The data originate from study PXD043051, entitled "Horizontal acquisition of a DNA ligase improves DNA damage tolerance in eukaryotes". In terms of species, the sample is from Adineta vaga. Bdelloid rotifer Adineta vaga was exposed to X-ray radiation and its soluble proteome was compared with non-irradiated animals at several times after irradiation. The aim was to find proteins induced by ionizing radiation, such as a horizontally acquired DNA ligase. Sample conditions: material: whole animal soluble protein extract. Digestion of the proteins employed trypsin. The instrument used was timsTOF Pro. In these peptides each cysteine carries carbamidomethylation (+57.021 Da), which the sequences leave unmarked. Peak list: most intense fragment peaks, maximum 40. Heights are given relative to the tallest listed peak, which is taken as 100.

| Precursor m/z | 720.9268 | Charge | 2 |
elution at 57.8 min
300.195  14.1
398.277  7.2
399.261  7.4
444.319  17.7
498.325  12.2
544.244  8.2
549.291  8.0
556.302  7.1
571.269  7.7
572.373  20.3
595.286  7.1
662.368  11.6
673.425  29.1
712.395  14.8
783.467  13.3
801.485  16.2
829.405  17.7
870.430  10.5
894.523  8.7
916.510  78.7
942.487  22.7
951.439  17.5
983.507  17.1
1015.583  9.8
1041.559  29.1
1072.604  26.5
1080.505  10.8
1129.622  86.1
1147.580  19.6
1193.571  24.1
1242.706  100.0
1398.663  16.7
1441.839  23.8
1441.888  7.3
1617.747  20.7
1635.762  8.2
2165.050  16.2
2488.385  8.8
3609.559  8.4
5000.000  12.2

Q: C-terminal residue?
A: It is lysine (K).

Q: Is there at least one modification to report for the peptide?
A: No modification to report.

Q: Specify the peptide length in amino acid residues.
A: 14 residues long.

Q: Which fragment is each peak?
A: 444.32 (y4), 572.37 (y5 +Q), 673.43 (y6 +T), 801.49 (y7 +Q), 916.51 (y8 +D), 1015.58 (y9 +V), 1072.60 (y10 +G), 1129.62 (y11 +G), 1242.71 (y12 +L), 783.47 (y7-H2O)

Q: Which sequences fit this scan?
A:
- VVLGGVDQTQALLK 0.99

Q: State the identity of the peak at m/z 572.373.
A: That peak, m/z 572.373, is y5: the last 5 residues (QALLK), charge 1+.

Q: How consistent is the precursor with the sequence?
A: theoretical_mz=720.9247; error=+3.0 ppm.

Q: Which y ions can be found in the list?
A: y4, y5, y6, y7, y8, y9, y10, y11 and y12.